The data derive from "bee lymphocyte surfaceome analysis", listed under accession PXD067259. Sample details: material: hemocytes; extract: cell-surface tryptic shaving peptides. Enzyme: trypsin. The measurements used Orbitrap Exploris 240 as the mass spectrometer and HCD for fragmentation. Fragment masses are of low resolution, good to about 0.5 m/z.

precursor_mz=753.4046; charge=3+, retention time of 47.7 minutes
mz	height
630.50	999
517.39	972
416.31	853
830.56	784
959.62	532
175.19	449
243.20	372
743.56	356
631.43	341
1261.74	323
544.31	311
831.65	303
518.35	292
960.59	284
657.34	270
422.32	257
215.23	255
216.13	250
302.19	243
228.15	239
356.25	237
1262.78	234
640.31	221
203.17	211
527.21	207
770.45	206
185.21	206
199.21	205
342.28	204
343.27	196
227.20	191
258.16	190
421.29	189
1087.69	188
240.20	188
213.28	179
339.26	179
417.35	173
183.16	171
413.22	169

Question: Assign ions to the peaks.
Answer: 175.19 [y1], 416.31 [y4], 517.39 [y5], 630.50 [y6], 743.56 [y7], 830.56 [y8], 959.62 [y9], 1087.69 [y10], 1261.74 [y12], 203.17 [b2], 302.19 [b3], 544.31 [b5], 657.34 [b6], 770.45 [b7], 342.28 [y3-17], 185.21 [b2-18], 527.21 [b5-17], 640.31 [b6-17], 417.35 [y4 13C], 518.35 [y5 13C], 831.65 [y8 13C], 960.59 [y9 13C], 1262.78 [y12 13C]

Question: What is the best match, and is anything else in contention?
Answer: SDVNQILVQSSQESLITGALR
Chance of being right: 0.99

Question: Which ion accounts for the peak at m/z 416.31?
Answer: m/z: 416.31 | Ion: y4 | Description: the last 4 residues (GALR), charge 1+

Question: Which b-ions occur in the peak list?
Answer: b2, b3, b5, b6 and b7.